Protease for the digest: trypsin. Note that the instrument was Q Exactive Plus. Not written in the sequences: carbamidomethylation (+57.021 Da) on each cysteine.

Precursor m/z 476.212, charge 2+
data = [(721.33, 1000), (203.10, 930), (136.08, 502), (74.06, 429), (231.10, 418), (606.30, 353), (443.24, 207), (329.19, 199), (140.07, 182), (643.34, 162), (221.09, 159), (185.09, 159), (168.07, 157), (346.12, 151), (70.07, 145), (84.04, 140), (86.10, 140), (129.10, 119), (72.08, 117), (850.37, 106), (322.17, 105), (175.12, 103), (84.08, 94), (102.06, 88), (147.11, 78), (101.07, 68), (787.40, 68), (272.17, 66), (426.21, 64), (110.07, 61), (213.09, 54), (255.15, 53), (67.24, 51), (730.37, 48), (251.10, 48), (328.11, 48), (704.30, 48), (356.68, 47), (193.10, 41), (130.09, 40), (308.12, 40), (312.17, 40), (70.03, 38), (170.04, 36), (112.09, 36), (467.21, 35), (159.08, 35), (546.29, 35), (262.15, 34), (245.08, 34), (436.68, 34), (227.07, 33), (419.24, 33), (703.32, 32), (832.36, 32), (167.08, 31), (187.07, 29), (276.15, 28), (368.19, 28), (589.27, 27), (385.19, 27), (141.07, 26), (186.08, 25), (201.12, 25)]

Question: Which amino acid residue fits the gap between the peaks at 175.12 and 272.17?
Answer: The residue matching the gap of 97.05 is proline (P), residue mass 97.05.

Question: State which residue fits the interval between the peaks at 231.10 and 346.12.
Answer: With a residue mass of 115.03, aspartate (D) matches the gap of 115.02.

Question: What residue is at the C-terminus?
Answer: R, arginine.

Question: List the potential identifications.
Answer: TEDYNGPR
Conf.: 0.99

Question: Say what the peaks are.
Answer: 721.33 y_6, 203.10 a_2, 136.08 imm. Y, 74.06 a_1, 231.10 b_2, 606.30 y_5, 443.24 y_4, 329.19 y_3, 346.12 b_3, 70.07 imm. P, 84.04 imm. E-H2O, 850.37 y_7, 175.12 y_1, 102.06 imm. E, 272.17 y_2, 426.21 y_4-NH3, 213.09 b_2-H2O, 255.15 y_2-NH3, 328.11 b_3-H2O, 704.30 y_6-NH3, 312.17 y_3-NH3, 112.09 imm. R-NH3, 245.08 internal-ED, 227.07 internal-ED-H2O, 703.32 y_6-H2O, 832.36 y_7-H2O, 589.27 y_5-NH3
Probably co-isolated: YGSPGNVEK [z=2] - 147.11 y_1, 221.09 b_2, 276.15 y_2, 308.12 b_3, 546.29 y_5, 643.34 y_6, 730.37 y_7, 787.40 y_8